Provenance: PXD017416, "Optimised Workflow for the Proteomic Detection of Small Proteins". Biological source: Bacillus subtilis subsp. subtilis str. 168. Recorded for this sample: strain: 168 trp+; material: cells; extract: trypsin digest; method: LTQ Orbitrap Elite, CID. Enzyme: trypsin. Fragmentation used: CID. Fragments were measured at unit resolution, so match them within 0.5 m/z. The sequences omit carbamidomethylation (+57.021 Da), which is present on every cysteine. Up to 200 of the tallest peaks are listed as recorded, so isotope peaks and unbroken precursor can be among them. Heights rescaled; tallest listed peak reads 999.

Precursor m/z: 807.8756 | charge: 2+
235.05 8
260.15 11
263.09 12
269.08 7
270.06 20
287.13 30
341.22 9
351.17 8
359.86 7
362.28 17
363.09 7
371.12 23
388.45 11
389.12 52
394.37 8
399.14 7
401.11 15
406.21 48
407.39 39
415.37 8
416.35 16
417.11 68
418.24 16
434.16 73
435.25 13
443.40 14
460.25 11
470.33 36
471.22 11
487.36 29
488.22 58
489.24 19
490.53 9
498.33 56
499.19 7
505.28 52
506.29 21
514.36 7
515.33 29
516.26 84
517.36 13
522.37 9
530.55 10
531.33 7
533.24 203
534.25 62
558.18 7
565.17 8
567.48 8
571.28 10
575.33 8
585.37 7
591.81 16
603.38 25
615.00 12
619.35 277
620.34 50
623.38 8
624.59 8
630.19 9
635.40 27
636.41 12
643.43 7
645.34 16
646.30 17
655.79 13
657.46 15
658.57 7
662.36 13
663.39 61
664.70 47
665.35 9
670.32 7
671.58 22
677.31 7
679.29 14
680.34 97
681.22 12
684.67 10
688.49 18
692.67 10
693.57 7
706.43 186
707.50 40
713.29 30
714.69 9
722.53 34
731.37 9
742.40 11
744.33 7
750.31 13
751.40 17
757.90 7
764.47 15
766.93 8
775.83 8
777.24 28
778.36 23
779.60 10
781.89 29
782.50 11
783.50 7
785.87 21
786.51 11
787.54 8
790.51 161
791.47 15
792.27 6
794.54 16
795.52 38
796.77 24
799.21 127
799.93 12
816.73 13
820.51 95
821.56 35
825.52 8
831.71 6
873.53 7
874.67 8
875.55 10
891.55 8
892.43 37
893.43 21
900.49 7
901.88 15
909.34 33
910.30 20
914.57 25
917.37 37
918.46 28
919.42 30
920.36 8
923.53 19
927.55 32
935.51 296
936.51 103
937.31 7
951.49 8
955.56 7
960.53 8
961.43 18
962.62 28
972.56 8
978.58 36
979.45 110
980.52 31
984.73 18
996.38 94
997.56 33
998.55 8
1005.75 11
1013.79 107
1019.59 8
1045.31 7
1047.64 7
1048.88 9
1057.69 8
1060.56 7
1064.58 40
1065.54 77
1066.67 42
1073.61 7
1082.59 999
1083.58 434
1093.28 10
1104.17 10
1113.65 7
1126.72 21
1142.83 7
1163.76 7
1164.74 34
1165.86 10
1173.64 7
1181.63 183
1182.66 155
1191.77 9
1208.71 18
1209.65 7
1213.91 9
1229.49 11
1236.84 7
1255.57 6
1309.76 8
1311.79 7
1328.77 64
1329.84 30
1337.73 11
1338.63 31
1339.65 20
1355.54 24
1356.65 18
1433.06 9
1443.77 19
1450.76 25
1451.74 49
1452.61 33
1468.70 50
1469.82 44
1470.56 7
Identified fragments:
y5 619.35
y6 +S 706.43
y7 +N 820.51
y8 +D 935.51
y9 +F 1082.59
y10 +V 1181.63
y11 +F 1328.77
y12^2+ +D 722.53
b3 +GND 287.13
b4 +F 434.16
b5 +V 533.24
b6 +F 680.34
b7 +D 795.52
b8 +N 909.34
b9 +S 996.38
b12 +PDF 1355.54
b13 +L 1468.70
y9-18 1064.58
b4-17 417.11
b5-18 515.33
b5-17 516.26
b6-17 663.39
b8-17 892.43
b9-17 979.45
b12-17 1338.63
b13-18 1450.76
b13-17 1451.74
a4 406.21
parent-18^2+ 799.21
b4-17 isotope 418.24
b4 isotope 435.25
b5-17 isotope 517.36
b5 isotope 534.25
y5 isotope 620.34
b6 isotope 681.22
y6 isotope 707.50
y7 isotope 821.56
b8-17 isotope 893.43
b8 isotope 910.30
y8 isotope 936.51
b9-17 isotope 980.52
b9 isotope 997.56
y9 isotope 1083.58
y10 isotope 1182.66
y11 isotope 1329.84
b12-17 isotope 1339.65
b12 isotope 1356.65
b13-17 isotope 1452.61
b13 isotope 1469.82
ID: GNDFVFDNSPDFLK
Estimated confidence: 99%
Alternative assignments: none found
PTMs: none
Theoretical neutral mass: 1613.7362 Da
Matched intensity: 65%
Cleavages seen: 10 of 13
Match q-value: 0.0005
Taxon: Bacillus subtilis
Observed mass: 1613.737 Da
Specificity: one end was not made by the enzyme
Stretches of unproven order: G1-N2, P10-F12